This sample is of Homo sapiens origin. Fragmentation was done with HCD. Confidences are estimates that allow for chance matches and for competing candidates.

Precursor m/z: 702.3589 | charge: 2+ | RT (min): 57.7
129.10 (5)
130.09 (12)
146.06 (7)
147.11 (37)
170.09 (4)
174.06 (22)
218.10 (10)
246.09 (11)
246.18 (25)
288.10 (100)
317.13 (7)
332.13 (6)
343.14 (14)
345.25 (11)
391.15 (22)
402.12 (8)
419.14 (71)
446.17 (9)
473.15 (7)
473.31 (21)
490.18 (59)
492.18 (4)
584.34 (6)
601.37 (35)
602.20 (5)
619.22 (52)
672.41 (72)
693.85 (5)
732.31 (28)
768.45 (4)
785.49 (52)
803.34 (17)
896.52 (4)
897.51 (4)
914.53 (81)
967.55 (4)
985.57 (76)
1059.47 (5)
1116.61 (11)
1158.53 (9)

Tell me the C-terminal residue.
The residue is lysine (K).

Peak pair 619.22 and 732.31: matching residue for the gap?
Observed 113.09, residue mass 113.08, matched to leucine or isoleucine (L/I).

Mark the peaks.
{"147.11": "y1", "246.18": "y2", "345.25": "y3", "473.31": "y4", "601.37": "y5", "672.41": "y6", "785.49": "y7", "914.53": "y8", "985.57": "y9", "1116.61": "y10", "174.06": "b1", "288.10": "b2", "419.14": "b3", "490.18": "b4", "619.22": "b5", "732.31": "b6", "803.34": "b7", "1059.47": "b9", "1158.53": "b10", "129.10": "y1-H2O", "130.09": "y1-NH3", "584.34": "y5-NH3", "896.52": "y8-H2O", "897.51": "y8-NH3", "967.55": "y9-H2O", "402.12": "b3-NH3", "473.15": "b4-NH3", "602.20": "b5-NH3", "146.06": "a1", "391.15": "a3", "218.10": "NM-CO internal", "246.09": "NM internal", "317.13": "NMA internal", "332.13": "MAE internal", "446.17": "NMAE internal"}

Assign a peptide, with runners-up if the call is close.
{"[Acetyl]-MNMAELAQQVVK": "99%"}

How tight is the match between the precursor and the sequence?
Error in ppm: +6.0 (calculated m/z 702.3547).